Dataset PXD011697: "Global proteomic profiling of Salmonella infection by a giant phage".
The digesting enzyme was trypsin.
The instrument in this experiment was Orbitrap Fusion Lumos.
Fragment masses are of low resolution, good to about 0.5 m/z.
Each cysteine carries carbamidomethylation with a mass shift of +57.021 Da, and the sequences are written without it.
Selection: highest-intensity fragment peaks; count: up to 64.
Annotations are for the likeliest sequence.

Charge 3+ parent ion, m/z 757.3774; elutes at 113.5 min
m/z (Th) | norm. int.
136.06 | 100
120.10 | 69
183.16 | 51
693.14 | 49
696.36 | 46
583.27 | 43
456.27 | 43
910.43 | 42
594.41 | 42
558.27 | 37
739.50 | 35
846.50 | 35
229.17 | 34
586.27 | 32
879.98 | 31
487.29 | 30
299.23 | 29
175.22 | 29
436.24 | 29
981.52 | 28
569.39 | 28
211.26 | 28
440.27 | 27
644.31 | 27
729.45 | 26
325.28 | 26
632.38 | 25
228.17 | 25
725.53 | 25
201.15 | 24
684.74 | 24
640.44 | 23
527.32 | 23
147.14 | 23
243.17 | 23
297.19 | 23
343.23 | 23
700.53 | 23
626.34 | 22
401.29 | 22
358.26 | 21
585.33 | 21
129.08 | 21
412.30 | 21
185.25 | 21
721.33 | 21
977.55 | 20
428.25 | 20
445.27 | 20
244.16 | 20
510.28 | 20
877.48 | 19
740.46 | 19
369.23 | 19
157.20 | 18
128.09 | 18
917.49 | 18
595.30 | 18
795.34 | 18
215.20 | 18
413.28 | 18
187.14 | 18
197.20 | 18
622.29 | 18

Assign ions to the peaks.
120.10	Imm-F
136.06	Imm-Y
157.20	y1-H2O
175.22	y1
201.15	a2
229.17	b2
428.25	a4
436.24	y3
456.27	b4
569.39	b5
583.27	y4
640.44	b6
696.36	y5
729.45	b13-H2O²⁺
795.34	y6
910.43	y7
981.52	y8

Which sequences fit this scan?
IDINIAPLFEYADVLM(+15.99)CTR (99%)

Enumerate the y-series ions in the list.
y1, y3, y4, y5, y6, y7 and y8.

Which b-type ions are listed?
b2, b4, b5 and b6.

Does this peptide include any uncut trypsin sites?
Zero missed sites.

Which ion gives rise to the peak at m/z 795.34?
The m/z 795.34 peak is y6, meaning the last 6 residues (VLMCTR), charge 1+.